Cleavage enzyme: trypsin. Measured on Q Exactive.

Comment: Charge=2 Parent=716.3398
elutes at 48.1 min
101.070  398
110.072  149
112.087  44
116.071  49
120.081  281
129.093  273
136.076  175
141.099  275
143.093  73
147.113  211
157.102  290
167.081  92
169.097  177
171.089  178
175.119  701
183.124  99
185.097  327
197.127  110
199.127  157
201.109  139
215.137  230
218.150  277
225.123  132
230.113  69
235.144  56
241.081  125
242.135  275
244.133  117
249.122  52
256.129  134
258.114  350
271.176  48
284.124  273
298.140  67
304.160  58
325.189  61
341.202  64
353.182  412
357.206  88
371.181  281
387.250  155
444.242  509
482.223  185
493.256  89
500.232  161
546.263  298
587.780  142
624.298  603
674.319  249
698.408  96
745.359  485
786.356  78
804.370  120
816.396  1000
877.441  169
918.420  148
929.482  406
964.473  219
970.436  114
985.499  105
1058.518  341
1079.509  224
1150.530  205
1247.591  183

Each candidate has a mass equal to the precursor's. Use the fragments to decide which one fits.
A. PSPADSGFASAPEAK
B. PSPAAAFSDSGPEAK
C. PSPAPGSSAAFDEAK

(A)

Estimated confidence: 99%
Ion assignments:
m/z 120.081: immonium F
m/z 147.113: y1
m/z 167.081: b2-H2O
m/z 218.150: y2
m/z 230.113: ASA internal
m/z 256.129: SPA internal
m/z 284.124: PAD internal
m/z 298.140: APE internal
m/z 325.189: a4
m/z 353.182: b4
m/z 444.242: y4
m/z 624.298: y13++
m/z 877.441: y9
m/z 964.473: y10
m/z 970.436: b11-H2O
m/z 1079.509: y11
m/z 1150.530: y12
m/z 1247.591: y13